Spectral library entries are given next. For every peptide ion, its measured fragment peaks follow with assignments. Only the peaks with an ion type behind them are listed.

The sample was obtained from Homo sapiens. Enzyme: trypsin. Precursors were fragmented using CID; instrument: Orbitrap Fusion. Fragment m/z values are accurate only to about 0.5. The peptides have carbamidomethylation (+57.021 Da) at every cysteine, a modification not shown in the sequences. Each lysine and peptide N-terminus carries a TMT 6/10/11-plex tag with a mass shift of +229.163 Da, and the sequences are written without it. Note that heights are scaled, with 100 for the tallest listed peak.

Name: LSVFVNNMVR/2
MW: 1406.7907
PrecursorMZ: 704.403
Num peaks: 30
314.96 9 a1
342.98 24 b1
429.93 21 b2
500.96 8 a3
501.86 27 y4-NH3
510.94 7 b3-H2O
528.97 26 b3
529.88 6 b3 iso1
615.92 7 y5-NH3
632.89 13 y5
675.99 44 b4
695.42 49 p-H2O^2
731.94 17 y6
732.93 8 y6 iso1
775.03 36 b5
775.92 12 b5 iso1
879.02 49 y7
880.01 19 y7 iso1
889.04 16 b6
890.04 5 b6 iso1
978.08 31 y8
979.03 12 y8 iso1
1003.12 19 b7
1004.12 12 b7 iso1
1065.13 100 y9
1066.11 46 y9 iso1
1134.20 19 b8
1135.18 10 b8 iso1
1233.26 29 b9
1234.29 20 b9 iso1
Probability: 99%

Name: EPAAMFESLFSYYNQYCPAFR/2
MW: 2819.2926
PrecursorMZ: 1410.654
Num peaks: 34
489.85 29 y4
526.92 24 b3
597.87 34 b4
649.87 25 y5
728.88 47 b5
812.90 19 y6
875.95 36 b6
940.99 29 y7
1005.06 66 b7
1006.01 28 b7 iso1
1055.08 37 y8
1092.05 28 b8
1147.20 45 y18^2
1187.17 47 b9-H2O
1188.15 23 b9-H2O iso1
1205.20 38 b9
1206.11 27 b9 iso1
1218.08 70 y9
1219.05 36 y9 iso1
1352.29 91 b10
1353.26 42 b10 iso1
1381.11 65 y10
1382.27 36 y10 iso1
1439.39 21 b11
1468.26 92 y11
1469.27 100 y11 iso1
1615.33 79 y12
1616.38 82 y12 iso1
1728.47 26 y13
1729.45 24 y13 iso1
1815.42 78 y14
1816.53 87 y14 iso1
1944.60 46 y15
1945.50 32 y15 iso1
Probability: 99%